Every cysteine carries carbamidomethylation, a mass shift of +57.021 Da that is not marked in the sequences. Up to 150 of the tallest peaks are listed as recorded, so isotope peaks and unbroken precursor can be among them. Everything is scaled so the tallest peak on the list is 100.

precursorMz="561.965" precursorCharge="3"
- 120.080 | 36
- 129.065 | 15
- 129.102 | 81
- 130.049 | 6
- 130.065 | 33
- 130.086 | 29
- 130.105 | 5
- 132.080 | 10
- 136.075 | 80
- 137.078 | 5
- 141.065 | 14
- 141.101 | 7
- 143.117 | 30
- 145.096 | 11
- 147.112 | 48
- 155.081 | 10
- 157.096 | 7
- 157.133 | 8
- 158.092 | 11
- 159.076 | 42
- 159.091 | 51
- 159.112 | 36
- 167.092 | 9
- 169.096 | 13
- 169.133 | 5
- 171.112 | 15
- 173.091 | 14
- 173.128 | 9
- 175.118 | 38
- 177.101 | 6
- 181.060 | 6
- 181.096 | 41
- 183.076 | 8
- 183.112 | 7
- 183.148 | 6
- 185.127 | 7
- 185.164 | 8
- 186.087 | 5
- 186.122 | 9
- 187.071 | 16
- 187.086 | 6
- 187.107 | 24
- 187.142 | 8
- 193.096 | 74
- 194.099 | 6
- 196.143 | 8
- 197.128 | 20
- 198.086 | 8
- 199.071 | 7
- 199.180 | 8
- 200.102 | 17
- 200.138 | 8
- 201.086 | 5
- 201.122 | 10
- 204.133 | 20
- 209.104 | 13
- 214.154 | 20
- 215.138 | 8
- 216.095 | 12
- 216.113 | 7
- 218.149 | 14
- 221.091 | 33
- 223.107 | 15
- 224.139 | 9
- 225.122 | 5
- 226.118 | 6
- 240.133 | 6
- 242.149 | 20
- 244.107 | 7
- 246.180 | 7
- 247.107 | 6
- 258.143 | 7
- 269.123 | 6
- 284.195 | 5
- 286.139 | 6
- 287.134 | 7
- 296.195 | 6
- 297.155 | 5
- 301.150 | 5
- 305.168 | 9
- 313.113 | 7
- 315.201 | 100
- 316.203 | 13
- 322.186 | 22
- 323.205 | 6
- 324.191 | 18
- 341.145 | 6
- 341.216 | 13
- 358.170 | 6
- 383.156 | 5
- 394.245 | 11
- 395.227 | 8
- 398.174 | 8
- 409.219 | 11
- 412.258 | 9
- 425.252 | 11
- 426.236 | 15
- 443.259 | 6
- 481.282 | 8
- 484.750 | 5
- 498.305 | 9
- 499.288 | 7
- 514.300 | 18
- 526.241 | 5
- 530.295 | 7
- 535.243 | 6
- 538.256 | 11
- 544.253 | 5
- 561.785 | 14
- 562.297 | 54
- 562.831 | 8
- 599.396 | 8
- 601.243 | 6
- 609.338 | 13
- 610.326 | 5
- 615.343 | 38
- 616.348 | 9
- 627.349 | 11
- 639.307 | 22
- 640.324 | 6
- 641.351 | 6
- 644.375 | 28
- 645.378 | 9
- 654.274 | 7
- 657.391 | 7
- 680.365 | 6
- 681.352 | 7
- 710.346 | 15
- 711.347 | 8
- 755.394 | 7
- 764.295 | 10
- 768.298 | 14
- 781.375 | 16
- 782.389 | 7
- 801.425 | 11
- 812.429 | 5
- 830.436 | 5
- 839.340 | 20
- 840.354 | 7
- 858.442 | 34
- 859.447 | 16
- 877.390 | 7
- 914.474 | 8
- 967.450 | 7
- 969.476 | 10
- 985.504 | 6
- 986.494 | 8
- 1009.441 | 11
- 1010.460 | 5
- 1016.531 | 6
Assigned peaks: y1 at 147.112; y2 at 218.149; y3 at 315.201; y4 at 443.259; y5 at 514.300; y6 at 615.343; y7 at 801.425; y8 at 858.442; y9 at 986.494; b2 at 242.149; b3 at 341.216; b4 at 412.258; b5 at 499.288; b6 at 627.349; y1-18 at 129.102; y1-17 at 130.086; y2-18 at 200.138; y2-17 at 201.122; y4-17 at 426.236; y9-17 at 969.476; y9-18(2+) at 484.750; b2-18 at 224.139; b2-17 at 225.122; b3-18 at 323.205; b3-17 at 324.191; b4-18 at 394.245; b4-17 at 395.227; b5-18 at 481.282; b6-18 at 609.338; b6-17 at 610.326; b7-18 at 680.365; b7-17 at 681.352; a2 at 214.154; int VAS-18 at 240.133; int VAS at 258.143; int ASQ-18 at 269.123; int LVA at 284.195; int ASQ at 287.134; int AQP at 297.155; int TAQ at 301.150; int ASQA at 358.170; Imm-W at 159.091; y3 13C at 316.203; y6 13C at 616.348; y8 13C at 859.447
Suggested sequence: QLVASQAQGWTAQPAK
Assignment confidence: firm, 99%
PTMs: none | Theoretical neutral mass: 1682.8740 Da | Intensity explained: 35% | Protein: Uncharacterized protein (PHATRDRAFT_47811, B7G500) | Organism: Phaeodactylum tricornutum | Order not fixed by the main ion series: Q1-L2

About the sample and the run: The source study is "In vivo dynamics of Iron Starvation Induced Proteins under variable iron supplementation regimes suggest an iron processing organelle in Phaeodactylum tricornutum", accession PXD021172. Origin (species): Phaeodactylum tricornutum. The proteins had been digested by trypsin. Spectra from Q Exactive Plus.